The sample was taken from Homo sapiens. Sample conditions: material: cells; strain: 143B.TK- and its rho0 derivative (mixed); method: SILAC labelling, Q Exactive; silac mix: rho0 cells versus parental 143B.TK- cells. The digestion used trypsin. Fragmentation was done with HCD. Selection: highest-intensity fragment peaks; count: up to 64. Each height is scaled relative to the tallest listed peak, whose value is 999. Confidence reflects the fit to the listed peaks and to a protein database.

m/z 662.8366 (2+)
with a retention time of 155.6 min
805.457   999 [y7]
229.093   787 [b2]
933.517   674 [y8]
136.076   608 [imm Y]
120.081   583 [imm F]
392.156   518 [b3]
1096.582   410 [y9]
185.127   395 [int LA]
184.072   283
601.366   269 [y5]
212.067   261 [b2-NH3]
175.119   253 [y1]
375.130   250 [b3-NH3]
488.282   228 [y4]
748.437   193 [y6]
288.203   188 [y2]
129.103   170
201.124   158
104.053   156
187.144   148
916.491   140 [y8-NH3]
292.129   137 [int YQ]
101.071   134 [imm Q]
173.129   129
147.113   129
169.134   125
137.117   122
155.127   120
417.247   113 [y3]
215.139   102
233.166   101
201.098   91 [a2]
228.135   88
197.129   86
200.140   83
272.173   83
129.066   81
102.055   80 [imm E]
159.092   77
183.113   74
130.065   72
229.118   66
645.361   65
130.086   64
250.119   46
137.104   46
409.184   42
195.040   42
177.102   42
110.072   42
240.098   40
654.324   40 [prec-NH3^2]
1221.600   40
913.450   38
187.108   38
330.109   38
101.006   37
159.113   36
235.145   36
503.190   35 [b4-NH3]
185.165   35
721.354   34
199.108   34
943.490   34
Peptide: NNYQGFLAELR
How sure: 0.99
Mods: none
Chemical formula: C59H89N17O18
Precursor error: +1.1 ppm
Explained intensity: 69%
Cleavages seen: 9 of 10
Taxon: Homo sapiens
Observed mass: 1323.659 Da
Order not shown by the fragments: none